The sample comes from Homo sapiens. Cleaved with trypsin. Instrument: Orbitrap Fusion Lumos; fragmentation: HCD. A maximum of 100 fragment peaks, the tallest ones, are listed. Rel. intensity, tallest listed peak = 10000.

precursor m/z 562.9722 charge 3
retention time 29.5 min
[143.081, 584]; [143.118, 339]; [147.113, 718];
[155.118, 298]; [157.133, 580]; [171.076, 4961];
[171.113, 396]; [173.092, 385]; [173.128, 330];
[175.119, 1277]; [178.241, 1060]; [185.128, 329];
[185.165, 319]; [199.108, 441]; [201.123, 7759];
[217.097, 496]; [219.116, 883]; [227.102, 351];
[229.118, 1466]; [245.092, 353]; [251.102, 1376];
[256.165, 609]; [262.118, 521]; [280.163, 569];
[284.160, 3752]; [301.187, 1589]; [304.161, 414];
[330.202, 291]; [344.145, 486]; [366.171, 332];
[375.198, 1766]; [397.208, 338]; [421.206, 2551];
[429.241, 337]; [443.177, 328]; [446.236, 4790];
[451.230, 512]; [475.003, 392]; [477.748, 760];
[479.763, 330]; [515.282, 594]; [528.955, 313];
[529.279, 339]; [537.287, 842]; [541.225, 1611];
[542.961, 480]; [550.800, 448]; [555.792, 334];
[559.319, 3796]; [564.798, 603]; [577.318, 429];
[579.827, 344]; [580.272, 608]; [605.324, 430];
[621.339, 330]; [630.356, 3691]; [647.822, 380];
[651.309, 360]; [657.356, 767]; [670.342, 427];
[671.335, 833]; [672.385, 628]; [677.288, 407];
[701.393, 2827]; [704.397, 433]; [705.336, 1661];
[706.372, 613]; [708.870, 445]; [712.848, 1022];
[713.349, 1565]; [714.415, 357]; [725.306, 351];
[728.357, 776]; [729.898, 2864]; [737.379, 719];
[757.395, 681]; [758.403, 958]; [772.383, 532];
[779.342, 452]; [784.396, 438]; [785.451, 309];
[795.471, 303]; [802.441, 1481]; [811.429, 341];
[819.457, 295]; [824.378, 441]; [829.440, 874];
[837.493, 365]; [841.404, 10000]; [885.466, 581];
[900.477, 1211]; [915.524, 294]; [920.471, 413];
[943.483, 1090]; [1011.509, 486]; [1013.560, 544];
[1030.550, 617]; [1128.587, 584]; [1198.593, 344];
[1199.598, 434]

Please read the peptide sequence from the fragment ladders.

Charge 3+ and m/z 562.9722 put the neutral mass of the precursor at 1685.895 Da.

y series | from C-terminus | start H2O + H+ (19.018):
y1 175.119: +156.101 = R
y2 304.161: +129.042 = E
y3 375.198: +71.037 = A
y4 446.236: +71.038 = A
y5 559.319: +113.083 = L/I
y6 630.356: +71.037 = A
y7 701.393: +71.037 = A
y8 802.441: +101.048 = T
y9 915.524: +113.083 = L/I
y10 1030.550: +115.026 = D
Going from the last y ion to the whole peptide (MH+): 656.35 = a gap of unknown composition

b series from the N-terminal end, starting value H+ (1.007):
b2 229.118: +228.111 = possibly D + L/I, or E + V, or M + P (order not shown)
b3 344.145: +115.027 = D
b(n) 657.356: +313.211 = a gap of unknown composition
b(n) 772.383: +115.027 = D
b(n) 885.466: +113.083 = L/I
b(n) 1128.587: +243.121 = possibly D + K, or R + S (order not shown)

What the steps support is [gap 228.111]D[gap 313.211]DLTAALAAER; they leave the rest open. I and L are not distinguished.

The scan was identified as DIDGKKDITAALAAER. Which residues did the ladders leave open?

228.111: DI, 228.111 by calculation
313.211: GKK, 313.211 by calculation
The whole peptide comes to 1685.895 Da, against 1685.895 measured.

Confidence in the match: secure
Assigned peaks:
175.119,y1
201.123,a2
229.118,b2
256.165,int. AAL
280.163,y5++
304.161,y2
344.145,b3
375.198,y3
446.236,y4
529.279,b10++
555.792,b11-H2O++
559.319,y5
564.798,b11++
579.827,y11++
621.339,b12++
630.356,y6
657.356,b6
672.385,y13++
701.393,y7
729.898,y14++
772.383,b7
802.441,y8
885.466,b8
915.524,y9
1030.550,y10
1128.587,b11